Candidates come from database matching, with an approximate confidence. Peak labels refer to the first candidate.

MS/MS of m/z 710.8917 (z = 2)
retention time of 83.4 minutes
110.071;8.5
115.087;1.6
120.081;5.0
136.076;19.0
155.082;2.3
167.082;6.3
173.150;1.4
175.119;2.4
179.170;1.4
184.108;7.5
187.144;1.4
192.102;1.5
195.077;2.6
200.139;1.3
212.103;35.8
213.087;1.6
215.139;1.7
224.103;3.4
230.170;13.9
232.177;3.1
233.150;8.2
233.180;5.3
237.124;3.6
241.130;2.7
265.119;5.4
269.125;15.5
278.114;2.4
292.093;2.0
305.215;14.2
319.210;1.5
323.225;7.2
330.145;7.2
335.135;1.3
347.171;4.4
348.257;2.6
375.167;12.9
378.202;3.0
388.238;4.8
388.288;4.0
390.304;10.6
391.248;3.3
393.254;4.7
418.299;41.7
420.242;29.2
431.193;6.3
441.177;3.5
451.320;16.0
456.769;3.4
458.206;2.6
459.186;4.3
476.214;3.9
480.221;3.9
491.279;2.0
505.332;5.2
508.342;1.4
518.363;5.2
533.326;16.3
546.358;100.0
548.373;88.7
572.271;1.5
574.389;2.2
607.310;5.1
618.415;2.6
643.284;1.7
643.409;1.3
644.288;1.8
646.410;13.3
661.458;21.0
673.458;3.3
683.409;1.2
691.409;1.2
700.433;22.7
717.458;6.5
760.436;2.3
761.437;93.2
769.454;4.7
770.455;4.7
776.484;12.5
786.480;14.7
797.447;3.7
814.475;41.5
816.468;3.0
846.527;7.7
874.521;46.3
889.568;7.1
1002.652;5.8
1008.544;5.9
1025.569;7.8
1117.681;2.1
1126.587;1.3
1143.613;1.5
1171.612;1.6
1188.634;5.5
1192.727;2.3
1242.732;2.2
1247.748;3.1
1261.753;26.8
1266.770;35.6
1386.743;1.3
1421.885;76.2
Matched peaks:
233.15 y2 +TL
607.31 y5 +PNY
418.30 b1 +[TMTpro]-I
546.36 b2 +Q
643.41 b3 +P
700.43 b4 +G
814.48 b5 +N
1025.57 b7 +PN
1188.63 b8 +Y
215.14 y2-H2O
378.20 y3-H2O
683.41 b4-NH3
797.45 b5-NH3
1008.54 b7-NH3
1171.61 b8-NH3
390.30 a1
518.36 a2
786.48 a5
269.13 PGN internal
375.17 PNY internal
476.21 PNYT internal
480.22 PGNPN internal
643.28 PGNPNY internal
136.08 Imm-Y
305.22 intact tag
Best hit: [TMTpro]-IQPGNPNYTL
Reliability: 99%
PTMs: a TMTpro tag on the N-terminus
Calculated mass: 1419.7683 Da
Intensity explained: 32%
Cleavages seen: 7 of 9
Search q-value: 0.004
Taxon: Rattus norvegicus
Cleavage: one end was not made by the enzyme
Order not shown by the fragments: P6-N7, T9-L10

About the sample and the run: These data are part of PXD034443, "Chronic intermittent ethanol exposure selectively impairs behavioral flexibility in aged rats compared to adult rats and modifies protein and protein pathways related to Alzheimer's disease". The sample was obtained from Rattus norvegicus. Conditions of this sample: material: hippocampus; time: young adult (8 weeks old at start); tmt mix: ethanol gavage and water gavage rats; fraction: 2. Protein digestion was performed with trypsin. The instrument was Q Exactive HF.